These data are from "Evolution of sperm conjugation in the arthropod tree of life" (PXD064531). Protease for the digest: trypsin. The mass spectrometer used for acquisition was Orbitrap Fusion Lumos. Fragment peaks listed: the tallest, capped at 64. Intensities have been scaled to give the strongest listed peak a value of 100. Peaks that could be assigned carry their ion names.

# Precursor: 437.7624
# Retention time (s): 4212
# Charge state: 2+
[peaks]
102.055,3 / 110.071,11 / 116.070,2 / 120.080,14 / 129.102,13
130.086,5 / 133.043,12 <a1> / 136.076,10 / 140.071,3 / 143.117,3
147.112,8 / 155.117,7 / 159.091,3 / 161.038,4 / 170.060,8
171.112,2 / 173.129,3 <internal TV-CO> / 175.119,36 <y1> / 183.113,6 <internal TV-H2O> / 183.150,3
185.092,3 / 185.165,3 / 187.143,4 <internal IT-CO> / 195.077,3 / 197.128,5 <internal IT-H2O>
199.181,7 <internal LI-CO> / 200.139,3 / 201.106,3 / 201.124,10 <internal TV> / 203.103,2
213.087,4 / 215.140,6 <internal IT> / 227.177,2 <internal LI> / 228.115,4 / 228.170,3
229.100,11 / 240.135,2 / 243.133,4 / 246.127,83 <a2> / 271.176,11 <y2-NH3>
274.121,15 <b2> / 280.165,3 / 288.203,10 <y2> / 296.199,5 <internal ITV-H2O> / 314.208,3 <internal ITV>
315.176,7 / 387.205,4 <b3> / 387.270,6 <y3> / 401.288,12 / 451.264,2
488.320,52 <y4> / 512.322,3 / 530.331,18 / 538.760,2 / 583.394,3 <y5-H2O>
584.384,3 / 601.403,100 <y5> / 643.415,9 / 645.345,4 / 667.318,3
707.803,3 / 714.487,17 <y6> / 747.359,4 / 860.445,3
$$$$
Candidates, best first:
1. C[Carbamidomethyl]LITVLR - confident, 99%
Modifications: carbamidomethylation on C1
Formula: C38H71N11O10S
Matched intensity: 64%
Bonds covered: 6 of 6
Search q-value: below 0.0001
Protein: AAA+ ATPase domain-containing protein (g.36594, A0A1B6F584)
Residues the ladder does not order: none